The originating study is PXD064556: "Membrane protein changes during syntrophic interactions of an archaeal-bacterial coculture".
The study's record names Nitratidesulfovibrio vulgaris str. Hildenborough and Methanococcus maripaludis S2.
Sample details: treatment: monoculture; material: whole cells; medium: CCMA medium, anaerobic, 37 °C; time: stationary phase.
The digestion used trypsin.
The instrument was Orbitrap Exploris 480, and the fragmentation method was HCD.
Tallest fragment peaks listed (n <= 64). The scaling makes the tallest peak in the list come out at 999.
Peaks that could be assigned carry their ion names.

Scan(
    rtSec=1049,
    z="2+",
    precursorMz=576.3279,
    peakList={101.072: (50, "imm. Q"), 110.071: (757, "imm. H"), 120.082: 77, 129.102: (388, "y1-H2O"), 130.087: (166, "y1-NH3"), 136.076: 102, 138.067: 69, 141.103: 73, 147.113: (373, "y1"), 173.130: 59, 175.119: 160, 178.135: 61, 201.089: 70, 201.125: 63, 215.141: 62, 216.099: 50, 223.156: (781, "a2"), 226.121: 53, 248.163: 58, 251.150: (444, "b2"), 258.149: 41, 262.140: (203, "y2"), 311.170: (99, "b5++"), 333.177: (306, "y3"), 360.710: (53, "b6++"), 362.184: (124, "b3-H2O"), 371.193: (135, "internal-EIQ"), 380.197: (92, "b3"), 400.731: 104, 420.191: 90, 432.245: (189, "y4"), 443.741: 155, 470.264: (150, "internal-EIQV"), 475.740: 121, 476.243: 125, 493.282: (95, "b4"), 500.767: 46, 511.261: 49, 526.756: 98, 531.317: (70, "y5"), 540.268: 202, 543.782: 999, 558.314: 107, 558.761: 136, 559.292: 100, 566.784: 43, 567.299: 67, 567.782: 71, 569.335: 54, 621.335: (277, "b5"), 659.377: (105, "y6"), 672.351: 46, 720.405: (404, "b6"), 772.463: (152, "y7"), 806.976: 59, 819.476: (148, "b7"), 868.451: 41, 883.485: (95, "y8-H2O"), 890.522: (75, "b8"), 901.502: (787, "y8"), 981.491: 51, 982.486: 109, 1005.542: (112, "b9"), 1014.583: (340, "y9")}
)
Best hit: HIEIQVVADK, probability 99%
PTMs: none
Formula: C51H86N14O16
Bonds covered: 9 of 9
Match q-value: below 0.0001
Precursor neutral mass: 1150.641 Da
Order not shown by the fragments: none